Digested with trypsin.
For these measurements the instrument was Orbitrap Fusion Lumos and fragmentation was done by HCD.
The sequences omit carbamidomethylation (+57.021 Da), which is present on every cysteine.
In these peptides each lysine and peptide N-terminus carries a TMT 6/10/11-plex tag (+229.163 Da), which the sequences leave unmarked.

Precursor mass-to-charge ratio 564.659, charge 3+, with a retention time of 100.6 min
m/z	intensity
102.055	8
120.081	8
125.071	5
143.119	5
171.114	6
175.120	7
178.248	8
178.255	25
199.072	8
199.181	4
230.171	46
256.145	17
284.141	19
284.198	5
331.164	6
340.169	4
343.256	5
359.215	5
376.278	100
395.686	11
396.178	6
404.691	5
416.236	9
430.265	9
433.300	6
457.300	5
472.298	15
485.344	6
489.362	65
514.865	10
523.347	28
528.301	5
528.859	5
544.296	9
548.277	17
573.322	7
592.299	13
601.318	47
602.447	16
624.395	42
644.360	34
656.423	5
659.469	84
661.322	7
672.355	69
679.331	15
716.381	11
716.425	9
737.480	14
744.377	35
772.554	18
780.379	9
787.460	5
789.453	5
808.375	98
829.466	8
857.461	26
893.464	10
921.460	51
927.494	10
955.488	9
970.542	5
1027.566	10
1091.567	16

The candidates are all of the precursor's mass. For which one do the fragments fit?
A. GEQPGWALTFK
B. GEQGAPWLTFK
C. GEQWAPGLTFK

B, namely GEQGAPWLTFK. Matches among the b and y ions: 7 for A, 9 for B and 7 for C.

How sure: 99%
Identified fragments: {"102.055": "imm. E", "120.081": "imm. F", "230.171": "tag ion", "376.278": "y1", "416.236": "b2", "523.347": "y2", "544.296": "b3", "573.322": "a4", "601.318": "b4", "624.395": "y3", "644.360": "a5", "672.355": "b5", "737.480": "y4", "927.494": "a7", "955.488": "b7"}